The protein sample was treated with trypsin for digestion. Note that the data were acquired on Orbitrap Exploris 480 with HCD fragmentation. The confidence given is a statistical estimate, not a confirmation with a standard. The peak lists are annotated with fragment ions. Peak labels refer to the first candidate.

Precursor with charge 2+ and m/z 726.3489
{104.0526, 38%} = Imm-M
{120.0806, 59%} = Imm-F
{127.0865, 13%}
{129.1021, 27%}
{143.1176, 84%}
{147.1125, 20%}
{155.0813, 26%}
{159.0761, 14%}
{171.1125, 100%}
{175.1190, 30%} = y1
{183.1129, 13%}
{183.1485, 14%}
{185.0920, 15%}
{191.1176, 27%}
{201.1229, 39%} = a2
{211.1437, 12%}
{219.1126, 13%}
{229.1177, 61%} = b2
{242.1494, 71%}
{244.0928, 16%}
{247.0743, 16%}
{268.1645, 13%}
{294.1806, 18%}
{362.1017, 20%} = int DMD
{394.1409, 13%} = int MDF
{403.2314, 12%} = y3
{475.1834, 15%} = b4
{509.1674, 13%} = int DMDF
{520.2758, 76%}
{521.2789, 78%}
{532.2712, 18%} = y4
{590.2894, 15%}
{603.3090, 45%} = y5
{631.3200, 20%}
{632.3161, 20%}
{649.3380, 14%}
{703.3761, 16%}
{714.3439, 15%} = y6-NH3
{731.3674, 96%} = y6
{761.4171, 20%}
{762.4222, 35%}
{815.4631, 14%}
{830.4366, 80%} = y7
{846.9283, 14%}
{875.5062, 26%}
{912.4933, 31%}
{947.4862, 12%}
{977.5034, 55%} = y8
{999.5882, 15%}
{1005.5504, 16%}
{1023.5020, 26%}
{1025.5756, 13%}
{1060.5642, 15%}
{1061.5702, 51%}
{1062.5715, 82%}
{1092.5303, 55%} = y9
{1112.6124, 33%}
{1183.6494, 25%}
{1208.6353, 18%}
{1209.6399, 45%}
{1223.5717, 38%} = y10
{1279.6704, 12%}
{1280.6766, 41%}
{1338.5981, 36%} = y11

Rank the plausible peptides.
IDMDFVQAELDR
Chance of being right: 0.99
Probable second peptide in the scan: AVAFGEILQPEFK, 2+, precursor 724.89. Ions: 147.11 y1, 171.11 b2, 242.15 b3, 294.18 y2, 520.28 y4, 761.42 y6, 1060.56 y9